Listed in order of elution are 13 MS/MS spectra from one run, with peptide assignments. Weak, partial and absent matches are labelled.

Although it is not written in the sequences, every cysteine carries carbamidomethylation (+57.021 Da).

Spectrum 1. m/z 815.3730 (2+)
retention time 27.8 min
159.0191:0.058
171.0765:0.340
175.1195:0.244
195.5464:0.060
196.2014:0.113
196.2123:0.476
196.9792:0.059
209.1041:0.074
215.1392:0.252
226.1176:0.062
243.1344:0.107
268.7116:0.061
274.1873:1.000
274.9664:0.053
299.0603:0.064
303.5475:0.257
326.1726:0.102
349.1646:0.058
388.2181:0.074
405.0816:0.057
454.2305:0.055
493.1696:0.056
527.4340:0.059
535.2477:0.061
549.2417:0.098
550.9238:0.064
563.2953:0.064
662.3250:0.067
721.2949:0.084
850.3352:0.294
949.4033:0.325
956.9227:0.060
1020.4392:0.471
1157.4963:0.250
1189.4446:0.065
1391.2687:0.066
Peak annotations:
175.1195  y1
274.1873  y2
549.2417  y4
721.2949  y6
850.3352  y7
949.4033  y8
1020.4392  y9
1157.4963  y10
243.1344  b2
326.1726  b3-H2O
454.2305  b4-H2O
662.3250  b6-H2O
215.1392  a2
209.1041  internal HA
Candidates:
#1 Q[Deamidated]LTQHAVEGDCDVR at M+1 (prob. 85%)
#2 QLTQ[Deamidated]HAVEGDCDVR at M+1 (prob. 5%)
From protein: Alpha-2-HS-glycoprotein (AHSG, A0A5F5Q0V8)
Organism: Equus caballus

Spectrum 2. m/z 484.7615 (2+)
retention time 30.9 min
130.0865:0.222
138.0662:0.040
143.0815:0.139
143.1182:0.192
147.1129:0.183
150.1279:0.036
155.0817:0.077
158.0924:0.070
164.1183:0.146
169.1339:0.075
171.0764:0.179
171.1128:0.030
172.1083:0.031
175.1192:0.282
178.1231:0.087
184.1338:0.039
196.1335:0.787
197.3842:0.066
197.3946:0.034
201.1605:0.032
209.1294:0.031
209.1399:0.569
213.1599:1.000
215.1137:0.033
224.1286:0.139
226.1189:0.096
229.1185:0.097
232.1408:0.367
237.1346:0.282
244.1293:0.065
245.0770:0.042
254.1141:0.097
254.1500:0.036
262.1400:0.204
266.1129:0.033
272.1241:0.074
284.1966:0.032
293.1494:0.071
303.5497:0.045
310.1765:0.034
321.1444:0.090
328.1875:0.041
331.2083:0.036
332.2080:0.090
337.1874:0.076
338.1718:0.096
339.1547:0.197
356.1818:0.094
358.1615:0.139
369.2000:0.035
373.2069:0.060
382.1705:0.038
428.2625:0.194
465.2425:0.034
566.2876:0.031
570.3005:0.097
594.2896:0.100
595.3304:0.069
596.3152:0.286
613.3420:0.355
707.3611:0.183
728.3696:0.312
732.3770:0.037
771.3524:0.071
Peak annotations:
147.1129  y1
262.1400  y2
732.3770  y6
237.1346  b2
465.2425  b4
594.2896  b5
130.0865  y1-NH3
244.1293  y2-H2O
332.2080  b3-H2O
209.1399  a2
328.1875  internal VLN[Deamidated]
358.1615  internal LN[Deamidated]Q[Deamidated]
Candidates:
#1 HVLN[Deamidated]Q[Deamidated]IDK (prob. 90%)
Error: +11.3 ppm
From protein: Alpha-2-HS-glycoprotein (AHSG, A0A5F5Q0V8)
Organism: Equus caballus

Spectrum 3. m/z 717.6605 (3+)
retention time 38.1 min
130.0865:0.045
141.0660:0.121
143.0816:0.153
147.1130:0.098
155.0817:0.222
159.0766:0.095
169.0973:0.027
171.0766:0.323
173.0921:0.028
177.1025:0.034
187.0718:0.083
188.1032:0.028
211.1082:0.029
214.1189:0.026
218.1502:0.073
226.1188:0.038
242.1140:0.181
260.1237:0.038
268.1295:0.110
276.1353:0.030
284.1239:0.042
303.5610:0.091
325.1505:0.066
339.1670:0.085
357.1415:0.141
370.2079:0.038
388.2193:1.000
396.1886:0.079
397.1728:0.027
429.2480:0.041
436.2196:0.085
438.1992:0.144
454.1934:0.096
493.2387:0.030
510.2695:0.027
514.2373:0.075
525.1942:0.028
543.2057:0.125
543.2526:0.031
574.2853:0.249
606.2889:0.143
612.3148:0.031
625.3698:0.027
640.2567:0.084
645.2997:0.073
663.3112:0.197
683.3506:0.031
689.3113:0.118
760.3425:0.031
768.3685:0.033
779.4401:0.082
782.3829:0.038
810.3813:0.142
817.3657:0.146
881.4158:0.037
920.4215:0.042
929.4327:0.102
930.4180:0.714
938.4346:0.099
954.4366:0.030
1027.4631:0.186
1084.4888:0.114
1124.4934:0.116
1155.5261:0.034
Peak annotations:
147.1130  y1
187.0718  b2
357.1415  b4
454.1934  b5
130.0865  y1-NH3
606.2889  y6-H2O
159.0766  a2
Candidates:
#1 GEP[Oxidation]GPMGEQGERGEPGAEGYK at M+3 (prob. 20%)
#2 GEPGPMGEQGERGEP[Oxidation]GAEGYK at M+3 (prob. 10%)

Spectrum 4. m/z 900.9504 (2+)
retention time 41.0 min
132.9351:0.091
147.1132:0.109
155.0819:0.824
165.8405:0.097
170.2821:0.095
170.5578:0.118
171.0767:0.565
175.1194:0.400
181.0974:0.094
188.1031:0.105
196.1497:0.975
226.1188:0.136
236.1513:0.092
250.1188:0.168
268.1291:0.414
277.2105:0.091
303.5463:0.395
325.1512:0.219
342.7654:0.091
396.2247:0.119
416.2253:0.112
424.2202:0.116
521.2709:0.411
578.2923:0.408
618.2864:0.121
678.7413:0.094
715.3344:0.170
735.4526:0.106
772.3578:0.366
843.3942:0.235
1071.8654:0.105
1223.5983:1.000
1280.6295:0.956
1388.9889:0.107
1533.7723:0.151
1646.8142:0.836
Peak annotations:
175.1194  y1
618.2864  y6
715.3344  y7
772.3578  y8
843.3942  y9
1223.5983  y13
1280.6295  y14
1533.7723  y17
1646.8142  y18
155.0819  b2
268.1291  b3
325.1512  b4
521.2709  b6
578.2923  b7
250.1188  b3-H2O
171.0767  internal P[Oxidation]G
226.1188  internal AGP
424.2202  internal P[Oxidation]GPVG
Candidates:
#1 GPP[Oxidation]GPVGPP[Oxidation]GLAGPP[Oxidation]GESGR (prob. 70%)

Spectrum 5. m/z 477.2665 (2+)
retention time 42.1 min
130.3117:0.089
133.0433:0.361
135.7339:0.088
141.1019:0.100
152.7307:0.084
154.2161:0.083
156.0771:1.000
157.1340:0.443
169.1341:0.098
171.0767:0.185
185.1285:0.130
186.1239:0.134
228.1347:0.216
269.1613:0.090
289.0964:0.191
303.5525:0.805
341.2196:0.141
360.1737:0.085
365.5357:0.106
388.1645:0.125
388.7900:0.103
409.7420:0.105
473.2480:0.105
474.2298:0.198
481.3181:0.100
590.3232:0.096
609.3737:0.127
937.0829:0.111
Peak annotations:
156.0771  y1
269.1613  y2
481.3181  y4
609.3737  y6
185.1285  b2
157.1340  a2
228.1347  internal GAV
289.0964  internal ACG
341.2196  internal GAVL
388.1645  internal CGAV
133.0433  imm. C(cam)
Candidates:
#1 LACGAVLIH (prob. 99%)
Error: +2.1 ppm
From protein: Vitamin K-dependent protein C (PROC, A0A5F5PZL5)
Organism: Equus caballus

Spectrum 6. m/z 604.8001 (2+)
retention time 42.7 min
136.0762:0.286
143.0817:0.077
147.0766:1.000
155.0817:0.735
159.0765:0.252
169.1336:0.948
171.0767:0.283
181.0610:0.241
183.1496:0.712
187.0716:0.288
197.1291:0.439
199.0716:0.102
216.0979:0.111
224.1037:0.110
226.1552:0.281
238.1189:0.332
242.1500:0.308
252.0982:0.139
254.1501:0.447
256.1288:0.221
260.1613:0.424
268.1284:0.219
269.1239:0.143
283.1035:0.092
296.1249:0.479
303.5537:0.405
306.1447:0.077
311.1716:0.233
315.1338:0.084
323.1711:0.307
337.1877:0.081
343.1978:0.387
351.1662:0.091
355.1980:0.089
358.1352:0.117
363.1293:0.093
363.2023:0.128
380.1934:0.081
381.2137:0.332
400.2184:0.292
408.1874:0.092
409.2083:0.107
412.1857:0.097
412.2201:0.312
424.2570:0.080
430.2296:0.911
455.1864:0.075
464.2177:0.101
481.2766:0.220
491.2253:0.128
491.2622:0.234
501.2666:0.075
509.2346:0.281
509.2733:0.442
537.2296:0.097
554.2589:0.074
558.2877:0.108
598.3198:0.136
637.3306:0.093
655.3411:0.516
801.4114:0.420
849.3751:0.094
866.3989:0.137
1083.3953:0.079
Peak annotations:
147.0766  y2
343.1978  y4
400.2184  y5
501.2666  y6
598.3198  y7
655.3411  y8
187.0716  b2
358.1352  b4
455.1864  b5
554.2589  b6
866.3989  b10
637.3306  y8-H2O
283.1035  b3-H2O
537.2296  b6-NH3
849.3751  b10-NH3
159.0765  a2
238.1189  internal GPT-H2O
254.1501  internal GPV
256.1288  internal GPT
269.1239  internal NGP
311.1716  internal GPVG
355.1980  internal VGPT
509.2733  internal PVGPTG
Candidates:
#1 GENGPVGPTGPVGA (prob. 99%)
Error: +1.9 ppm
From protein: Collagen type I alpha 2 chain (COL1A2, F6RTI8)
Organism: Equus caballus

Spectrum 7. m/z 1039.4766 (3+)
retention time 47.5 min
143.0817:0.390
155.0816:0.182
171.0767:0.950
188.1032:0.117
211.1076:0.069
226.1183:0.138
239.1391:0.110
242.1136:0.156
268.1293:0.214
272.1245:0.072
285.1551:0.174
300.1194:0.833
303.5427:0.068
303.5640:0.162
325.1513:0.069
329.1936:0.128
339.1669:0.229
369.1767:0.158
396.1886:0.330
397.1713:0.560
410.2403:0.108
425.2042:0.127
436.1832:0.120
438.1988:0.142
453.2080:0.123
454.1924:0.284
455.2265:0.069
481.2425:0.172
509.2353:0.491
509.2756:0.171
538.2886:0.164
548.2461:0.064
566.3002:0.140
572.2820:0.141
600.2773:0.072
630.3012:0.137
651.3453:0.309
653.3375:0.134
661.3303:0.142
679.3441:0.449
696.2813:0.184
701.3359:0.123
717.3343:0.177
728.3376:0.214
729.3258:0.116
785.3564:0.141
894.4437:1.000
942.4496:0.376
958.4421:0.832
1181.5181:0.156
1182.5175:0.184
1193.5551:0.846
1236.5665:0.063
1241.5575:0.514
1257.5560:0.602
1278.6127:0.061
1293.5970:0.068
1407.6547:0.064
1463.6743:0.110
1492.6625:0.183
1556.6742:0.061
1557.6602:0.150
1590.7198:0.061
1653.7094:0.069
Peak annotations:
329.1936  y3
630.3012  y6
717.3343  y7
958.4421  y10
1257.5560  y13
1556.6742  y16
1653.7094  y17
679.3441  b8
1278.6127  b14
1463.6743  b16
653.3375  y7-CH4SO
894.4437  y10-CH4SO
1193.5551  y13-CH4SO
1492.6625  y16-CH4SO
661.3303  b8-H2O
651.3453  a8
Candidates:
#1 GLP[Oxidation]GP[Oxidation]PGAP[Oxidation]GPQGFQGPP[Oxidation]GEP[Oxidation]GEP[Oxidation]GASGPM[Oxidation]GPR (prob. 25%)
#2 GLP[Oxidation]GPP[Oxidation]GAP[Oxidation]GPQGFQGP[Oxidation]P[Oxidation]GEPGEP[Oxidation]GASGPM[Oxidation]GPR (prob. 10%)

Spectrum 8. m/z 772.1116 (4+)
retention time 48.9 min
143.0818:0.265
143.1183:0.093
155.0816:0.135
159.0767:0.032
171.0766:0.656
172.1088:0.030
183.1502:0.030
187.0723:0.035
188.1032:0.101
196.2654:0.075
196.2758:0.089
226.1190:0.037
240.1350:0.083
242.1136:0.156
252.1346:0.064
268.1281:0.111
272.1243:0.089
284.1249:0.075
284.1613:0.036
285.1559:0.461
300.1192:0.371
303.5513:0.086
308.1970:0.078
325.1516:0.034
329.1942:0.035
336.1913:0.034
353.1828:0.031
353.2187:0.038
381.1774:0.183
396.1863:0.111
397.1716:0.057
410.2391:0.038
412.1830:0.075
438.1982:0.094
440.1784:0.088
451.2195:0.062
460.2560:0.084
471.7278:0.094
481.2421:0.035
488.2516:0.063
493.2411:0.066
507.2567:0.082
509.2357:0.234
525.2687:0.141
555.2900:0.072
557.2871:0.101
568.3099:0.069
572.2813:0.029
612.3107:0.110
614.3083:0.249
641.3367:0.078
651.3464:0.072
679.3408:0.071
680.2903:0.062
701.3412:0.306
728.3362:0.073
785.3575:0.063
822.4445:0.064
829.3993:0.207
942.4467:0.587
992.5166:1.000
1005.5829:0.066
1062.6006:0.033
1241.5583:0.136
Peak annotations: none made
Candidates: unidentified

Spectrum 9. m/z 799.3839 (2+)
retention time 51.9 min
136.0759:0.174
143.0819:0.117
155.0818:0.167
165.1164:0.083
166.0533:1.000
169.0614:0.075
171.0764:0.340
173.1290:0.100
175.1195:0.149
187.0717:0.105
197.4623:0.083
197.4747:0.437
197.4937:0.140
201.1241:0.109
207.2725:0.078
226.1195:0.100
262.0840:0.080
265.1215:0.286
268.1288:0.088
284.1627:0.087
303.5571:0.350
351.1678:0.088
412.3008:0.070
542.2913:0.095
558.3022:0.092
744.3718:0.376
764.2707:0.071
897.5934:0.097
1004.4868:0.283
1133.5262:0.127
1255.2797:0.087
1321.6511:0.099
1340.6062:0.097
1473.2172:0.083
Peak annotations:
166.0533  y1
265.1215  y2
558.3022  b5
744.3718  b7
1004.4868  b9
1133.5262  b10
201.1241  y2-CH4SO
187.0717  internal AD
136.0759  imm. Y
Candidates:
#1 KGICVADPYEVTVM[Oxidation] (prob. 90%)
Error: +0.3 ppm

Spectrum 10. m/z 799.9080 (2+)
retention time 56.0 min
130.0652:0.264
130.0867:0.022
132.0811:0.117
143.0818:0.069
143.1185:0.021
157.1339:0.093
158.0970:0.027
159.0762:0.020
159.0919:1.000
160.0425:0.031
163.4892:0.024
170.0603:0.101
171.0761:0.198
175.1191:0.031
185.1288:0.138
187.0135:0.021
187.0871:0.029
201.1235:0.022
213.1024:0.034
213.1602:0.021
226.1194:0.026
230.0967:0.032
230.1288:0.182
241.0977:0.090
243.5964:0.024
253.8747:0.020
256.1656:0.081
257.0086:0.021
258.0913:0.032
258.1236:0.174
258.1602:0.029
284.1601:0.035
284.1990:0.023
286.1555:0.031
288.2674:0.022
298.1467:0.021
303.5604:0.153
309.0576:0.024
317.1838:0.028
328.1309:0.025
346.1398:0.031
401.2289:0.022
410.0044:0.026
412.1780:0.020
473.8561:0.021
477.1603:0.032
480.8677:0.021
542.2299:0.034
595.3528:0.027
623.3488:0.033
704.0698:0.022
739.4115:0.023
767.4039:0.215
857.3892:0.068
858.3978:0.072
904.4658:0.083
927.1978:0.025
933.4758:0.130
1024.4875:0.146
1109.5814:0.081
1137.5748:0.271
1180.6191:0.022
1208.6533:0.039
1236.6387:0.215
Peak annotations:
185.1288  b2
284.1990  b3
623.3488  b6
767.4039  b8
1024.4875  b10
1137.5748  b11
1236.6387  b12
159.0762  y2-H2O
157.1339  a2
595.3528  a6
739.4115  a8
1109.5814  a11
201.1235  internal VT
213.1602  internal LV
230.0967  internal PC-CO
230.1288  internal WA-CO
258.0913  internal PC
258.1236  internal WA
258.1602  internal VW-CO
286.1555  internal VW
159.0919  imm. W
Candidates:
#1 LAVTTHGSPCLVWAS (prob. 98%)
Error: +5.7 ppm
From protein: Prothrombin (F2, F7BFJ1)
Organism: Equus caballus

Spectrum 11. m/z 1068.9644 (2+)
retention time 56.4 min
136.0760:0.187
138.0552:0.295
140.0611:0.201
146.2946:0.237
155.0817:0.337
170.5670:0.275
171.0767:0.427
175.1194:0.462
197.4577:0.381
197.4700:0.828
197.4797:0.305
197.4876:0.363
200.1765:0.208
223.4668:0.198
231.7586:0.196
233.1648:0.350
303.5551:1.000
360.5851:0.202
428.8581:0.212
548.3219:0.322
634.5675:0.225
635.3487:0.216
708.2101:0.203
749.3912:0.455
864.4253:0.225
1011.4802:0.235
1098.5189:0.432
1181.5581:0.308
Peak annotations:
175.1194  y1
548.3219  y4
635.3487  y5
749.3912  y6
864.4253  y7
1011.4802  y8
1098.5189  y9
1181.5581  y10-CH4SO
233.1648  a2
136.0760  imm. Y
Candidates:
#1 FLGSNDEEM[Oxidation]SFDNSPYIR (prob. 90%)
Error: +1.7 ppm
From protein: Collagen type V alpha 1 chain (COL5A1, A0A5F5PRZ7)
Organism: Equus caballus

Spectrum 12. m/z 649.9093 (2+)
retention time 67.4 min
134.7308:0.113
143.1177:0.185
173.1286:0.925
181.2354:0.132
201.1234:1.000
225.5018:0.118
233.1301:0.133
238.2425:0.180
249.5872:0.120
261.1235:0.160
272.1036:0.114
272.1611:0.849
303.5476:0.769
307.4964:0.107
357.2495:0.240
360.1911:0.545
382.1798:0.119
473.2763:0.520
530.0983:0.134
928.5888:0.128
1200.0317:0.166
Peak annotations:
357.2495  y3
928.5888  y8
201.1234  b2
272.1611  b3
173.1286  a2
233.1301  internal PY-CO
261.1235  internal PY
360.1911  internal VPY
473.2763  internal PYVI
Candidates:
#1 SLAVPYVIVPLK (prob. 75%)

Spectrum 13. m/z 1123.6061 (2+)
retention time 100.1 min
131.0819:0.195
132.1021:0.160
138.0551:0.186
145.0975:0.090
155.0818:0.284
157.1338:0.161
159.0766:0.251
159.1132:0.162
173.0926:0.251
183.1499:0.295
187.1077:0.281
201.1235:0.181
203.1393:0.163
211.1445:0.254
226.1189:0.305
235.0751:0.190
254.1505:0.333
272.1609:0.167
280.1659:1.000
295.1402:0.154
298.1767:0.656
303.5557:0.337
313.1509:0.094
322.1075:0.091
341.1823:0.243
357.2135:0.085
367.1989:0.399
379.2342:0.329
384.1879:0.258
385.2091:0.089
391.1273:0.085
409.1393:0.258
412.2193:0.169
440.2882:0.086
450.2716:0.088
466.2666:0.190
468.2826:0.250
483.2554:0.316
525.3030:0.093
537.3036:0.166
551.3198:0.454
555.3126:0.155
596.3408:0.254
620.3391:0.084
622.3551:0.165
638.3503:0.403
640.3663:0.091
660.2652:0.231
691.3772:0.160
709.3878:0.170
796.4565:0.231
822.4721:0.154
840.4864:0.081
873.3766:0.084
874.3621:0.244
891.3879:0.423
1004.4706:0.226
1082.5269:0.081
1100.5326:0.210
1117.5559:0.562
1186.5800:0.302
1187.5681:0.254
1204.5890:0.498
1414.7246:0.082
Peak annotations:
132.1021  y1
203.1393  y2
322.1075  b3
409.1393  b4
891.3879  b9
1004.4706  b10
1117.5559  b11
1204.5890  b12
1414.7246  b14
272.1609  y3-H2O
391.1273  b4-H2O
660.2652  b7-H2O
873.3766  b9-H2O
874.3621  b9-NH3
1100.5326  b11-NH3
1186.5800  b12-H2O
1187.5681  b12-NH3
280.1659  internal LSP-H2O
298.1767  internal LSP
357.2135  internal ATAL
384.1879  internal PTAN
385.2091  internal SPLS
440.2882  internal NVLL
468.2826  internal PLSVA
483.2554  internal PTANV
596.3408  internal PTANVL
Candidates:
#1 SSM[Oxidation]SPTANVLLSPLSVATALSAL (prob. 90%)
Error: +4.5 ppm

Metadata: Taxonomy: Equus caballus. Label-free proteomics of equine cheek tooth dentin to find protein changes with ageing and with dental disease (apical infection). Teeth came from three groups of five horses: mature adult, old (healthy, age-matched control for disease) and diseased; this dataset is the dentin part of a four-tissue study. Sample conditions: material: dentin. Peptides were generated by digestion with trypsin. Instrument of acquisition: Q Exactive HF.